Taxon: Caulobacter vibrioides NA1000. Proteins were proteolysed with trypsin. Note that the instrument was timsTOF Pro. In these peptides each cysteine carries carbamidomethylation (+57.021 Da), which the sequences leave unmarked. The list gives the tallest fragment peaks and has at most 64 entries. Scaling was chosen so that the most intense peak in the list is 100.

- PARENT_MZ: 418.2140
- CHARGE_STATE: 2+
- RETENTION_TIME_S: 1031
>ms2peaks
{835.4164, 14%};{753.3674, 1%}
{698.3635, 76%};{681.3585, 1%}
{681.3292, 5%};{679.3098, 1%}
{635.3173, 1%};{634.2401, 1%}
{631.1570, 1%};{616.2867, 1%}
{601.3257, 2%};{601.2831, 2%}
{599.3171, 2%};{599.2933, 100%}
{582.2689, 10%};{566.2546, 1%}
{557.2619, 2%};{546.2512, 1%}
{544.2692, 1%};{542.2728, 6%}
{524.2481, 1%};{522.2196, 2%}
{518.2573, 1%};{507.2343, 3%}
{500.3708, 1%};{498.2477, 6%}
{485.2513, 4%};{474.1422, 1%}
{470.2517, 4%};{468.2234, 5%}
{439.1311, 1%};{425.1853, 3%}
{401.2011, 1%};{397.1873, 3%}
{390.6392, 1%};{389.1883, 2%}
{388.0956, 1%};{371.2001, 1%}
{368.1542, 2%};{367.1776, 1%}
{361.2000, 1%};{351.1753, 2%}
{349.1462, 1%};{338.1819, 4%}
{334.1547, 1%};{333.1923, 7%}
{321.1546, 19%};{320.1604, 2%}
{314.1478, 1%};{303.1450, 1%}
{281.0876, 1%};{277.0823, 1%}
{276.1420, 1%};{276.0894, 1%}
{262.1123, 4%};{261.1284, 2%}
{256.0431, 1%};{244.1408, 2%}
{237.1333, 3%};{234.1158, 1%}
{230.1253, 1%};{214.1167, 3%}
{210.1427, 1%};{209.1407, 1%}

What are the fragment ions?
  209.1407 a2+
  214.1167 int. VGG
  237.1333 b2+
  276.1420 b3-H2O+
  321.1546 y2-NH3+
  338.1819 y2+
  351.1753 b4+
  425.1853 int. GGFY
  468.2234 y3-NH3+
  470.2517 a5+
  485.2513 y3+
  498.2477 b5+
  542.2728 y4+
  582.2689 y5-NH3+
  599.2933 y5+
  681.3292 y6-NH3+
  698.3635 y6+
  835.4164 prec+

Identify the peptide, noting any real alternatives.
{"HVGGFYR": 0.99}

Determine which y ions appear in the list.
y2, y3, y4, y5 and y6.